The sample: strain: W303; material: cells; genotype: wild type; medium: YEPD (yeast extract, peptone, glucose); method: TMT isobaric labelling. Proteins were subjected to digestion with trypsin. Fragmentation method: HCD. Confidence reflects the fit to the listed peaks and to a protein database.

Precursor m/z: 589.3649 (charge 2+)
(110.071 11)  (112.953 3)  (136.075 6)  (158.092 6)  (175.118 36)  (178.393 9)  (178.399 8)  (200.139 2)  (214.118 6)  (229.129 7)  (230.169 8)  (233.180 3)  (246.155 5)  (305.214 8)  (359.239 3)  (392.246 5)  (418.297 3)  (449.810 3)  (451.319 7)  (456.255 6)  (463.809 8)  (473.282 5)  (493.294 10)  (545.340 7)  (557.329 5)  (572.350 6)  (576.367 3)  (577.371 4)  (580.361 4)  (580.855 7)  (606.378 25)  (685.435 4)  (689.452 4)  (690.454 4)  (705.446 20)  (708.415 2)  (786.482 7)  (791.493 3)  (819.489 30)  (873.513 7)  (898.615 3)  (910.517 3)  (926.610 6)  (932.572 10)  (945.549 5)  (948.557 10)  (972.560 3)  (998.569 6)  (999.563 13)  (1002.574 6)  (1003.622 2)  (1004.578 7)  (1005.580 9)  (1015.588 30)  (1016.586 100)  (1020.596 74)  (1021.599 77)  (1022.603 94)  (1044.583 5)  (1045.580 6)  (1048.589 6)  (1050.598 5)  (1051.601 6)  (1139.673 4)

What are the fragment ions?
175.12 y1
246.16 y2
359.24 y3
473.28 y4
572.35 y5
685.44 y6
786.48 y7
392.25 b1
493.29 b2
606.38 b3
705.45 b4
819.49 b5
932.57 b6
158.09 y1-NH3
229.13 y2-NH3
456.26 y4-NH3
791.49 a5
580.36 parent-H2O++
580.86 parent-NH3++
305.21 cleaved tag

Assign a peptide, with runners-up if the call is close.
[+304.2071]-STIVNLAR
Certainty: 99%

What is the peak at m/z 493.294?
You are looking at b2 at m/z 493.294, which corresponds to the first 2 residues (ST), charge 1+.